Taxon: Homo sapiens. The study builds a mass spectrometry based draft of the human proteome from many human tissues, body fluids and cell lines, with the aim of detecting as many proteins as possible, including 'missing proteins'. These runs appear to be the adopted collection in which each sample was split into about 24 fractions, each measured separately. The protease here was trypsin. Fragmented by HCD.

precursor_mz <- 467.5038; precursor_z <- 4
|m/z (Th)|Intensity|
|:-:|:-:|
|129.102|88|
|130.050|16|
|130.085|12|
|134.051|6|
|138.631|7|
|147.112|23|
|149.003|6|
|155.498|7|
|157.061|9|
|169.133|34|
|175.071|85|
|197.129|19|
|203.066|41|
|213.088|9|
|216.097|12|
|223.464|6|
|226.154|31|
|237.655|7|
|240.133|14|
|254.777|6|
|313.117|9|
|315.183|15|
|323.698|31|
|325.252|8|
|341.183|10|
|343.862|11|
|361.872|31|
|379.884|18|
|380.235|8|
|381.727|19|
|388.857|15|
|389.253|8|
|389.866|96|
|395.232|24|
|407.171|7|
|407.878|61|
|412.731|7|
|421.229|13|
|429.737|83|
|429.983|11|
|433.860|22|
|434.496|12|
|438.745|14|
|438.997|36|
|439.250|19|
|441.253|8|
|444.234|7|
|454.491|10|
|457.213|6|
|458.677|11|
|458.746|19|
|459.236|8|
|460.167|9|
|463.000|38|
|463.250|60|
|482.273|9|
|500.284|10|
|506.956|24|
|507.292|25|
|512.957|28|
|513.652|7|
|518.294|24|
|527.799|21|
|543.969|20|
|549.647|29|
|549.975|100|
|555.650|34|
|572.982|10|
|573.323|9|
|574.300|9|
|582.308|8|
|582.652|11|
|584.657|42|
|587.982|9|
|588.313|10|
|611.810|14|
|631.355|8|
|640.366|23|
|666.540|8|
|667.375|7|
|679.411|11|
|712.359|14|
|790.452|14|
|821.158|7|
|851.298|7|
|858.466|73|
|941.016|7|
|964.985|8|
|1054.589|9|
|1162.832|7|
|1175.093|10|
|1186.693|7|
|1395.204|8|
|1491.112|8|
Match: DSQEKPKPVPDKENKK [99%]
PTMs: none; Molecular formula: C80H135N23O28; Precursor mass error: +0.8 ppm; Intensity explained: 52%; Backbone bonds with an ion: 11 of 15; Residues the ladder does not order: P6-K7, P8-V9, P10-D11, N14-K15
Fragment matches: y1-H2O at 129.102, y1-NH3 at 130.085, y1 at 147.112, internal PV-CO at 169.133, a2 at 175.071, internal PV at 197.129, b2 at 203.066, internal PD at 213.088, internal SQ at 216.097, internal KP at 226.154, b3-H2O at 313.117, y5-NH3++ at 315.183, y5++ at 323.698, internal PDK at 341.183, y3 at 389.253, b11+++ at 407.878, y7-NH3++ at 421.229, y7++ at 429.737, y15++++ at 438.745, b4 at 460.167, parent-H2O++++ at 463.000, parent-NH3++++ at 463.250, y4-H2O at 500.284, y13+++ at 512.957, y4 at 518.294, y9++ at 527.799, y14+++ at 555.650, b15+++ at 574.300, y15+++ at 584.657, y11++ at 640.366, internal PDKENK at 712.359, y7 at 858.466, y9 at 1054.589